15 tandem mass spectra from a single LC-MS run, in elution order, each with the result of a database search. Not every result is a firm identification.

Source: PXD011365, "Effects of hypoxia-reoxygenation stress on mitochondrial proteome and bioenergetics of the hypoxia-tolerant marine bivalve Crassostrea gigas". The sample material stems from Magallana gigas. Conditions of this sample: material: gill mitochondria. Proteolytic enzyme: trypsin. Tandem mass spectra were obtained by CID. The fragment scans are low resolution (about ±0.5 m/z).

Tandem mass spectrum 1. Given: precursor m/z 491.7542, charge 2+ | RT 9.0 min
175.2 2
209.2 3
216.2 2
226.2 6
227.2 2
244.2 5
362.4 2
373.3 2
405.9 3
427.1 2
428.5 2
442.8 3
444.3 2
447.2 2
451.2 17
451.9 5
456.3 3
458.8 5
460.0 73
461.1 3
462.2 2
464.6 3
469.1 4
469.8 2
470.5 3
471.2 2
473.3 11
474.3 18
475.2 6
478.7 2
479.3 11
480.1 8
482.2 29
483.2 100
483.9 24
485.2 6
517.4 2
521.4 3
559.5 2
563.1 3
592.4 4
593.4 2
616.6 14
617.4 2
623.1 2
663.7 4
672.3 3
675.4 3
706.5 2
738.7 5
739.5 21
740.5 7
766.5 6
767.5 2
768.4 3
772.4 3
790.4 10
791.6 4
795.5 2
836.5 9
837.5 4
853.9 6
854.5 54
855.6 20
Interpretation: KDFANM[+15.9949]IK
Conf.: 99%
Not ruled out: n/a
Identified fragments: 216.2 [a2] | 226.2 [b2-H2O] | 244.2 [b2] | 373.3 [b3-H2O] | 444.3 [b4-H2O] | 483.2 [precursor-H2O++] | 521.4 [y4] | 592.4 [y5] | 593.4 [y5 isotope] | 739.5 [y6] | 740.5 [y6 isotope] | 836.5 [b7] | 854.5 [y7] | 855.6 [y7 isotope]

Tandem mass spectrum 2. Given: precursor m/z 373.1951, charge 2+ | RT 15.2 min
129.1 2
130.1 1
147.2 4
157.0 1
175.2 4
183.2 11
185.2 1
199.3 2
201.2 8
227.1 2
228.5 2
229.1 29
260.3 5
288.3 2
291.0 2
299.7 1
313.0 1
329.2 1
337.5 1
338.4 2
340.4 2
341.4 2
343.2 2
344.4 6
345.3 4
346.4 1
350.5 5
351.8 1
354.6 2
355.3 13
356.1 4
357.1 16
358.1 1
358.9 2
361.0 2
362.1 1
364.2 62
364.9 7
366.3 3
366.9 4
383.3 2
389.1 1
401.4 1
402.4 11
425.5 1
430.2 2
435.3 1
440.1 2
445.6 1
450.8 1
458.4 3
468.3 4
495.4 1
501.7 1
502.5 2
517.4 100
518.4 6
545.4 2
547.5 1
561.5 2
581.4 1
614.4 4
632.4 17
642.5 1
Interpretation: LDDGGLR
Conf.: 99%
Not ruled out: n/a
Identified fragments: 175.2 [y1] | 201.2 [a2] | 229.1 [b2] | 344.4 [b3] | 345.3 [y3] | 364.2 [precursor-H2O++] | 402.4 [y4] | 458.4 [b5] | 517.4 [y5] | 518.4 [y5 isotope] | 614.4 [y6-H2O] | 632.4 [y6]

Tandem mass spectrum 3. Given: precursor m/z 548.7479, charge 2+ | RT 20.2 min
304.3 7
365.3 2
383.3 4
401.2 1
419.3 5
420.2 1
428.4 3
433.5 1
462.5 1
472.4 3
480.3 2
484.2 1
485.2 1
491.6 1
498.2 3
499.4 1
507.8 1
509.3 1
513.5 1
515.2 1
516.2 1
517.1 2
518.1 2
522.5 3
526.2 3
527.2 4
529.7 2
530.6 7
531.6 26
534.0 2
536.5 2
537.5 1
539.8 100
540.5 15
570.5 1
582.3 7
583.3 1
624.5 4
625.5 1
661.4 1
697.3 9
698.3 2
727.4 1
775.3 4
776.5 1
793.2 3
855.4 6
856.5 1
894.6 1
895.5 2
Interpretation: QIGTDYDER
Conf.: 99%
Not ruled out: n/a
Identified fragments: 304.3 [y2] | 383.3 [b4-NH3] | 419.3 [y3] | 420.2 [y3 isotope] | 428.4 [y7++] | 498.2 [b5-NH3] | 499.4 [b5-NH3 isotope] | 539.8 [precursor-H2O++] | 582.3 [y4] | 583.3 [y4 isotope] | 697.3 [y5] | 698.3 [y5 isotope] | 855.4 [y7] | 856.5 [y7 isotope]

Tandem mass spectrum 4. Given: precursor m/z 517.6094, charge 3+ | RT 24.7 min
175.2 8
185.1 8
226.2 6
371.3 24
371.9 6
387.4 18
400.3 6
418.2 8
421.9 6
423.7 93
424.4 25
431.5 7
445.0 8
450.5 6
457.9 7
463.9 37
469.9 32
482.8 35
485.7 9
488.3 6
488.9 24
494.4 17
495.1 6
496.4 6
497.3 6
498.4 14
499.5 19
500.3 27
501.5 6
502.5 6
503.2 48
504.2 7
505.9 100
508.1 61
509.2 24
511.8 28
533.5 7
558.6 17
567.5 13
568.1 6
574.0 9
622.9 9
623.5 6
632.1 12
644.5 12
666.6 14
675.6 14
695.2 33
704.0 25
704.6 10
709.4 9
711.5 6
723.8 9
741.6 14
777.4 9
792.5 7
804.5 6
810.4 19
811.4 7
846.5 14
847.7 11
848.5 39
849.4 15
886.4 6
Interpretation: SGGSEKYTPKEVLR
Conf.: 99%
Not ruled out: n/a
Identified fragments: 175.2 [y1] | 371.3 [y6++] | 387.4 [y3] | 400.3 [b5-H2O] | 418.2 [b5] | 469.9 [y12+++] | 488.9 [y13+++] | 498.4 [y4-H2O] | 499.5 [y4-NH3] | 503.2 [y8++] | 511.8 [precursor-H2O+++] | 558.6 [y9-H2O++] | 567.5 [y9++] | 574.0 [b11-H2O++] | 632.1 [y10++] | 644.5 [y5] | 675.6 [y11++] | 695.2 [y12-H2O++] | 704.0 [y12++] | 709.4 [b7] | 741.6 [y6] | 792.5 [b8-H2O] | 810.4 [b8] | 811.4 [b8 isotope]

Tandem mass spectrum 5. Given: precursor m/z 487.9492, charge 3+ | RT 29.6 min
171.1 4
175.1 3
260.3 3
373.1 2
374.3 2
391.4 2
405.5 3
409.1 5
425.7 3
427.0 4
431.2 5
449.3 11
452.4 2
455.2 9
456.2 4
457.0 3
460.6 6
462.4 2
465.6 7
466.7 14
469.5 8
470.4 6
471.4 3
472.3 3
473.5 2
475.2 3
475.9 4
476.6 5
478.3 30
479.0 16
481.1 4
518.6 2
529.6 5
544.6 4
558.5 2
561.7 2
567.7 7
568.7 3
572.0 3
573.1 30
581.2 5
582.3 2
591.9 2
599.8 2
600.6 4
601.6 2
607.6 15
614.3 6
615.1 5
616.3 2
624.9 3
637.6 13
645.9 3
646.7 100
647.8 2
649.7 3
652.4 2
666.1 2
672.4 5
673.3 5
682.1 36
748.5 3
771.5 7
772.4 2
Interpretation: VAM[+15.9949]SPATVTVLTKK
Conf.: 75%
Not ruled out: n/a
Identified fragments: 171.1 [b2] | 449.3 [y13-H2O+++ or y13-NH3+++] | 455.2 [y13+++] | 478.3 [b10-H2O++] | 573.1 [y11++] | 637.6 [y12-H2O++] | 646.7 [y12++] | 682.1 [y13++]

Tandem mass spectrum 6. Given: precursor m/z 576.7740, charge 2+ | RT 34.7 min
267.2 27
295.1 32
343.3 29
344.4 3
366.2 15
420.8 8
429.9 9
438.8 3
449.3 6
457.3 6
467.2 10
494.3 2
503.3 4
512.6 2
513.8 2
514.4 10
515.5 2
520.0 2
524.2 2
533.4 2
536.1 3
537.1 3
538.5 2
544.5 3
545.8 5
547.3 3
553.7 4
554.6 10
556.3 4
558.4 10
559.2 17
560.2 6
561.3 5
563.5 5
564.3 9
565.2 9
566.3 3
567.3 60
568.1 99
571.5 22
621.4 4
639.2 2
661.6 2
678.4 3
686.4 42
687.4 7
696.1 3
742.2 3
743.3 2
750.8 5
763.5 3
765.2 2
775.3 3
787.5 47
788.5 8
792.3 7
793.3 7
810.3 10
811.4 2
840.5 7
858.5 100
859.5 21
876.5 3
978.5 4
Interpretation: FFATDGGNPAR
Conf.: 99%
Not ruled out: n/a
Identified fragments: 267.2 [a2] | 295.1 [b2] | 343.3 [y3] | 366.2 [b3] | 420.8 [y9-H2O++] | 429.9 [y9++] | 449.3 [b4-H2O] | 457.3 [y4] | 467.2 [b4] | 514.4 [y5] | 515.5 [y5 isotope] | 564.3 [b5-H2O] | 568.1 [precursor-H2O++] | 571.5 [y6] | 621.4 [b6-H2O] | 639.2 [b6] | 678.4 [b7-H2O] | 686.4 [y7] | 687.4 [y7 isotope] | 787.5 [y8] | 788.5 [y8 isotope] | 793.3 [b8-NH3] | 810.3 [b8] | 811.4 [b8 isotope] | 840.5 [y9-H2O] | 858.5 [y9] | 859.5 [y9 isotope] | 978.5 [b10]

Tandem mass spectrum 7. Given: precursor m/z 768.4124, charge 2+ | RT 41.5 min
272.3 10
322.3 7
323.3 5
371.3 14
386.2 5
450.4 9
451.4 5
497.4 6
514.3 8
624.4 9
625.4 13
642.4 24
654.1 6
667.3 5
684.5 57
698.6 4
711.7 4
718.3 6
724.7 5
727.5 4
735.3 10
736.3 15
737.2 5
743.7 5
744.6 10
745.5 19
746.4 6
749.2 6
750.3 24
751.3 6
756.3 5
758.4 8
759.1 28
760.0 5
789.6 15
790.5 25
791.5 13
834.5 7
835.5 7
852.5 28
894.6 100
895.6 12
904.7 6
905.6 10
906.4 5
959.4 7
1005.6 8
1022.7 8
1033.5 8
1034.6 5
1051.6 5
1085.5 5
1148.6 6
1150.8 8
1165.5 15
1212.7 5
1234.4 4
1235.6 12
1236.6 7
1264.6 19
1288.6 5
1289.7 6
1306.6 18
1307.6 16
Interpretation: SGLQQQPLPTDVPR
Conf.: 99%
Not ruled out: n/a
Identified fragments: 272.3 [y2] | 371.3 [y3] | 386.2 [b4] | 497.4 [b5-NH3] | 514.3 [b5] | 624.4 [b6-H2O] | 625.4 [b6-NH3] | 642.4 [b6] | 684.5 [y6] | 834.5 [b8-H2O] | 835.5 [b8-NH3] | 852.5 [b8] | 894.6 [y8] | 895.6 [y8 isotope] | 1005.6 [y9-NH3] | 1033.5 [b10-NH3] | 1034.6 [b10-NH3 isotope] | 1148.6 [b11-NH3] | 1150.8 [y10] | 1165.5 [b11] | 1264.6 [b12]

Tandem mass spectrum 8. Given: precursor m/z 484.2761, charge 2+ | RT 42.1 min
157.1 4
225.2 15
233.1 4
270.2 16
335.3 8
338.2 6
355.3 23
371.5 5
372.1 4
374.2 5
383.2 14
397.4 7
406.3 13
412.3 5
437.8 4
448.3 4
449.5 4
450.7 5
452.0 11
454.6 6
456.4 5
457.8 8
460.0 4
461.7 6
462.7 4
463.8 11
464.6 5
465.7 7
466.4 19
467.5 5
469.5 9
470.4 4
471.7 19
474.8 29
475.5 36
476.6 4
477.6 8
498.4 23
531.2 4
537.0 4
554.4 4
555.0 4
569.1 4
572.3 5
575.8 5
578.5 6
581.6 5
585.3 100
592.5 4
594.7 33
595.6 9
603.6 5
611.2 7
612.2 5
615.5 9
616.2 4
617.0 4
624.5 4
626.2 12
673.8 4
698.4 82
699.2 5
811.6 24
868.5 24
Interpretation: VGLLSYSTK
Conf.: 99%
Not ruled out: n/a
Identified fragments: 157.1 [b2] | 270.2 [b3] | 335.3 [y3] | 355.3 [a4] | 383.2 [b4] | 406.3 [y7++] | 475.5 [precursor-H2O++] | 498.4 [y4] | 585.3 [y5] | 615.5 [b6-H2O] | 698.4 [y6] | 699.2 [y6 isotope] | 811.6 [y7] | 868.5 [y8]

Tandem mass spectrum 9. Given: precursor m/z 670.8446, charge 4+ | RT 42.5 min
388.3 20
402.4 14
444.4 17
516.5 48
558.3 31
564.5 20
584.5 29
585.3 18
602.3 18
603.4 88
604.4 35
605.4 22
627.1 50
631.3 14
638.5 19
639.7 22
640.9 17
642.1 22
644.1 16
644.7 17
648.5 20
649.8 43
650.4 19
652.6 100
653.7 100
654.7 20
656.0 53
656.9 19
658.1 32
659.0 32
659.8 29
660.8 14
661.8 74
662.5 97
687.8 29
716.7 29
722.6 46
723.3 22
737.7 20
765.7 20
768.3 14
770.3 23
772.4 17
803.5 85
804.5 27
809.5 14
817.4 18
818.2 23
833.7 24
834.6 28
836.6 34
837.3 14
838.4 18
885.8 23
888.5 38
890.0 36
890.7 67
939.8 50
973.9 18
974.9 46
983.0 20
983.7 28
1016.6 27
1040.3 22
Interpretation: SKIDQTVSM[+15.9949]NSNSEKIVSISQNVR
Conf.: 99%
Not ruled out: n/a
Identified fragments: 388.3 [y3] | 444.4 [b4] | 516.5 [y4] | 603.4 [y5] | 604.4 [y5 isotope] | 627.1 [b17+++] | 656.0 [b18+++] | 661.8 [b12++] | 716.7 [y6] | 722.6 [b20+++] | 737.7 [y13++] | 803.5 [y7] | 804.5 [y7 isotope] | 833.7 [b15++] | 838.4 [y15++] | 890.0 [b16++] | 939.8 [b17++] | 983.0 [b18++]

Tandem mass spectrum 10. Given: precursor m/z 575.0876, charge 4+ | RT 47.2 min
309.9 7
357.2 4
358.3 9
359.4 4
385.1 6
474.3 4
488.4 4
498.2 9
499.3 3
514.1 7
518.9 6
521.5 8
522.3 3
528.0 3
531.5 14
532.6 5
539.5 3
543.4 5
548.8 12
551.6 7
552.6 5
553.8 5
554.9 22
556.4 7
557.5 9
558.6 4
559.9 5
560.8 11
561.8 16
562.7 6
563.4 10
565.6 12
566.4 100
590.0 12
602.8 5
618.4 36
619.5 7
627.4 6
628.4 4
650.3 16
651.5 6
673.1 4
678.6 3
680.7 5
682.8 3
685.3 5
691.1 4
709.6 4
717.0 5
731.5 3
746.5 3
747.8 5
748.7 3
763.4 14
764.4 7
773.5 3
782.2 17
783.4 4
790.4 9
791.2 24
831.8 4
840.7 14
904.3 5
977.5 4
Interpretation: IIITITKKDPTAPSTVSGVEVK
Conf.: 90%
Not ruled out: n/a
Identified fragments: 357.2 [y3-H2O] | 358.3 [y3-NH3] | 474.3 [y4] | 531.5 [y5] | 532.6 [y5 isotope] | 560.8 [b16+++] | 590.0 [b17+++] | 618.4 [y6] | 619.5 [y6 isotope] | 782.2 [b15-H2O++] | 791.2 [b15++] | 840.7 [b16++]

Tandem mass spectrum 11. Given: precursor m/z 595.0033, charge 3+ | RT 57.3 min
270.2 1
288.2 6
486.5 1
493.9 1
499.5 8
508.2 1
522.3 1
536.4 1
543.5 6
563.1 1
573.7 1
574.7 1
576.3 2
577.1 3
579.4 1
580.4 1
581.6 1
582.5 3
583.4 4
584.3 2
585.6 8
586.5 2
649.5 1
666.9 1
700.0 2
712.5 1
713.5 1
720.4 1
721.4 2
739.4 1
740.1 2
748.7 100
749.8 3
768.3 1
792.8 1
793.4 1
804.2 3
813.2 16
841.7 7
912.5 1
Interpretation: TGEPTLVATLSDPVKVR
Conf.: 99%
Not ruled out: n/a
Identified fragments: 288.2 [b3] | 499.5 [y14+++ or y9-NH3++] | 543.5 [y10++] | 700.0 [y13++] | 748.7 [y14++] | 804.2 [y15-H2O++] | 813.2 [y15++] | 841.7 [y16++]

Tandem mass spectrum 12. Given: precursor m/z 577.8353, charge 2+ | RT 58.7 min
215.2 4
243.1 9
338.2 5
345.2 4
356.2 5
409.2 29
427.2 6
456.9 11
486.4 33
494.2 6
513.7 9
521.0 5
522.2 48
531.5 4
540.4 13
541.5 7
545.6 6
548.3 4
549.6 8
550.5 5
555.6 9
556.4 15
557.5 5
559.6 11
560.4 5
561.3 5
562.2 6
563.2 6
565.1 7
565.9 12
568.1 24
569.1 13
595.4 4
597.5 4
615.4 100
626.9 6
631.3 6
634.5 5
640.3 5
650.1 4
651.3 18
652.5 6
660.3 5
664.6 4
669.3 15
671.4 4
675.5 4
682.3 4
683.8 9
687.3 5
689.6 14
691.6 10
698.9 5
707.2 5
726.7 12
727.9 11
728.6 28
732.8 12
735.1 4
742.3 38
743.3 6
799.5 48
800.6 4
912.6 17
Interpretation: ELIALEPELK
Conf.: 99%
Not ruled out: n/a
Identified fragments: 215.2 [a2] | 243.1 [b2] | 338.2 [b3-H2O] | 409.2 [b4-H2O] | 427.2 [b4] | 456.9 [y8++] | 486.4 [y4] | 540.4 [b5] | 597.5 [y5-H2O] | 615.4 [y5] | 728.6 [y6] | 799.5 [y7] | 800.6 [y7 isotope] | 912.6 [y8]

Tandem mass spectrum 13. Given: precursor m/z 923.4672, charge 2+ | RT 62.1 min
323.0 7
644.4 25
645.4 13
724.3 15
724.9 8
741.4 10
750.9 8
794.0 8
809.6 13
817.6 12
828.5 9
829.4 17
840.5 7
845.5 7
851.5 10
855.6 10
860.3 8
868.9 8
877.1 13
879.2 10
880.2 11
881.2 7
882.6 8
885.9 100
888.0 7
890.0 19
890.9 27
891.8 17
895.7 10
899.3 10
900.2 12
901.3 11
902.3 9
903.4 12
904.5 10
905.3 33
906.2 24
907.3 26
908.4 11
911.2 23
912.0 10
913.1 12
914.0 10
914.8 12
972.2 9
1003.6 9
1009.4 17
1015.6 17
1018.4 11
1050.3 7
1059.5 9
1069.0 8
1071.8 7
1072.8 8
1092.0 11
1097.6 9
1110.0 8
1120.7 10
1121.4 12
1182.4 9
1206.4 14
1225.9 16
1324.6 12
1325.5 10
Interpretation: ASPPSTVTSPSGSMSLVAIG
Conf.: 60%
Not ruled out: n/a
Identified fragments: 741.4 [b8] | 828.5 [b9] | 903.4 [y10-H2O] | 907.3 [b10-H2O] | 908.4 [b10-H2O isotope] | 914.8 [precursor-H2O++] | 1018.4 [y11] | 1206.4 [y13]

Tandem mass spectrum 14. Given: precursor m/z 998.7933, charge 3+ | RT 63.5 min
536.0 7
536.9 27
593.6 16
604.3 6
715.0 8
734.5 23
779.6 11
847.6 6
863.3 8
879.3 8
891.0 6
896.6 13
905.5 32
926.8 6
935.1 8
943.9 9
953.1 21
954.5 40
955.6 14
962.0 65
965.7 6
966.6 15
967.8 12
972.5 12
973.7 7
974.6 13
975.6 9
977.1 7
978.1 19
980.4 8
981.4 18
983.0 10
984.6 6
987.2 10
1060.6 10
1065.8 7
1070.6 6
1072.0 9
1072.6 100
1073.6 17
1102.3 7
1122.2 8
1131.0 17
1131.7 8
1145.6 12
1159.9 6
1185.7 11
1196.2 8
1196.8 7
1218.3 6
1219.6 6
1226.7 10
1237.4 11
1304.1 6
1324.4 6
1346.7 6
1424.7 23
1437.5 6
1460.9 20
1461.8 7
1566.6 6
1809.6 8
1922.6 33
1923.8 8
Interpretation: SSGDDAATSASDTASLENEIPQISGDSQIK
Conf.: 90%
Not ruled out: n/a
Identified fragments: 536.9 [y10++] | 593.6 [y11++] | 604.3 [b7] | 715.0 [y13++] | 734.5 [y7] | 779.6 [y14++] | 847.6 [y8] | 863.3 [b10] | 879.3 [y16++] | 896.6 [b19-H2O++] | 905.5 [b19++] | 953.1 [b20-H2O++] | 962.0 [b20++] | 965.7 [y18++] | 1072.6 [y10] | 1073.6 [y10 isotope] | 1102.3 [y21++] | 1122.2 [b23-H2O++] | 1131.0 [b23++] | 1145.6 [y22++] | 1185.7 [y11] | 1196.2 [y23++] | 1219.6 [b14-H2O] | 1237.4 [b14] | 1304.1 [b27++] | 1324.4 [b15] | 1424.7 [b29++] | 1437.5 [b16] | 1566.6 [b17] | 1809.6 [b19] | 1922.6 [b20] | 1923.8 [b20 isotope]

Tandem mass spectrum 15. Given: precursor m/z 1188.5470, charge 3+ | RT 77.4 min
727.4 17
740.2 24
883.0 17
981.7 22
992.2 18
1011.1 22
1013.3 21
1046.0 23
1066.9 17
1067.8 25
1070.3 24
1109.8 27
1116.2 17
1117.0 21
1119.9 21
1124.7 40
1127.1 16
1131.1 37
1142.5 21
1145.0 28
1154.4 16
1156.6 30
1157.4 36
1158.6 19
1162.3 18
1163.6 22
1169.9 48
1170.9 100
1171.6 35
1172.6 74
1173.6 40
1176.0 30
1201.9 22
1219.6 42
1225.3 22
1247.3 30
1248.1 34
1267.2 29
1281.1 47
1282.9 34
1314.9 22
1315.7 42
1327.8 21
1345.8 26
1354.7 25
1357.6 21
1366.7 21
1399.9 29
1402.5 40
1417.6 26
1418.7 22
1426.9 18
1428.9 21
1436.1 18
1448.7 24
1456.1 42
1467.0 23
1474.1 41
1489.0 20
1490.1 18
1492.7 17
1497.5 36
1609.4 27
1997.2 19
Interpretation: QSMPFGSLSSEAGLFFIGYAASPMNFEFM[+15.9949]LDR
Conf.: 45%
Not ruled out: QSMPFGSLSSEAGLFFIGYAASPM[+15.9949]NFEFMLDR 45%
Identified fragments, assuming the first: 883.0 [y15++] | 1013.3 [y17++] | 1046.0 [b20++] | 1116.2 [b22-H2O++] | 1171.6 [y20++] | 1315.7 [y10] | 1402.5 [y11] | 1609.4 [y29++]